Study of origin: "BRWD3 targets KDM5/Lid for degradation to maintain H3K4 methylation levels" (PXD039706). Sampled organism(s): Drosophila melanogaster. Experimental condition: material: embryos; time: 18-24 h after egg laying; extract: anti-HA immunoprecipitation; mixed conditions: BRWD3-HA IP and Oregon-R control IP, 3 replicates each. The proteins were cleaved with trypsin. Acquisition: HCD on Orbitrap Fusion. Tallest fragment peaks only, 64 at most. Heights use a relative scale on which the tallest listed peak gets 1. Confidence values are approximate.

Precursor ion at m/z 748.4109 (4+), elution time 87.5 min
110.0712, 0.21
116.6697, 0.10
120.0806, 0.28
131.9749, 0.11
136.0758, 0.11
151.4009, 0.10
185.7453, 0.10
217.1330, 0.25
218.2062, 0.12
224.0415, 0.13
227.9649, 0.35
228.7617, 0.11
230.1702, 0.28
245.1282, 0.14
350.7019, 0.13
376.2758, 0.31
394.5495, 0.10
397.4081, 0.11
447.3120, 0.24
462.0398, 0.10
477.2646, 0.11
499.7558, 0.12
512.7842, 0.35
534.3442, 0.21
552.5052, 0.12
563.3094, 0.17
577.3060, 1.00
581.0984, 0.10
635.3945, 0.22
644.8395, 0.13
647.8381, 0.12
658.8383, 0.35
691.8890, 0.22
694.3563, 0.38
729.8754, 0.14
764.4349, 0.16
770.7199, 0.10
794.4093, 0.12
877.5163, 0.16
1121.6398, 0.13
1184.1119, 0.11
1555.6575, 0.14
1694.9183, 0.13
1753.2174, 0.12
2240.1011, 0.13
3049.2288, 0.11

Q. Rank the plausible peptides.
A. (tmt)-VVDHTTAAEYAAQLGIPFLETSAK(tmt) - 99%

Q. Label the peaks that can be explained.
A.
mz,ion
376.28,y(1)
447.31,y(2)
534.34,y(3)
635.39,y(4)
764.43,y(5)
877.52,y(6)
1121.64,y(8)
477.26,b(7)^2+
512.78,b(8)^2+
577.31,b(9)^2+
658.84,b(10)^2+
694.36,b(11)^2+
729.88,b(12)^2+
217.13,internal PF-CO
245.13,internal PF
110.07,immonium H
120.08,immonium F
136.08,immonium Y
230.17,tag ion

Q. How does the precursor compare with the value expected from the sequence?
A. We calculate m/z 748.4114, so the error is -0.7 ppm.